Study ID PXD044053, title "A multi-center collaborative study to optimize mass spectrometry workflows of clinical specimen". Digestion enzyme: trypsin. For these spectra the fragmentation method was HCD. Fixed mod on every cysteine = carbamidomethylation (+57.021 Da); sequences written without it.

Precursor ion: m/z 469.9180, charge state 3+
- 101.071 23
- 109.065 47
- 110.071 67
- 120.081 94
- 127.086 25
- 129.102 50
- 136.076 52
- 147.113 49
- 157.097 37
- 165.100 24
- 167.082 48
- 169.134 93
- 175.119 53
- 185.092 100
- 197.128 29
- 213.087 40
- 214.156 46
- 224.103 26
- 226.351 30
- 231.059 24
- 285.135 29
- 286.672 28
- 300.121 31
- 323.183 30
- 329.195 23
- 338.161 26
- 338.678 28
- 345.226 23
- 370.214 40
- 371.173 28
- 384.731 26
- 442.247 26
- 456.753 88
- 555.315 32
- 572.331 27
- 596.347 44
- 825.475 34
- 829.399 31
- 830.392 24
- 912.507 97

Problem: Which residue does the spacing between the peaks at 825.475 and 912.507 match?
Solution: The two peaks differ by 87.032; this matches serine (S), residue mass 87.032.

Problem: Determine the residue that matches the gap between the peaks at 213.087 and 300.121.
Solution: They sit 87.034 apart, and that matches serine (S) (residue mass 87.032).

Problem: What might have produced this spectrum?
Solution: DPSPVSGPVHLFR 0.99

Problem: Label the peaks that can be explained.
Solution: 175.119 = y1+, 572.331 = y4+, 286.672 = y4++, 384.731 = y6++, 825.475 = y7+, 912.507 = y8+, 456.753 = y8++, 370.214 = y10+++, 213.087 = b2+, 300.121 = b3+, 185.092 = a2+, 169.134 = int. PV-CO, 197.128 = int. PV, 110.071 = immonium H, 120.081 = immonium F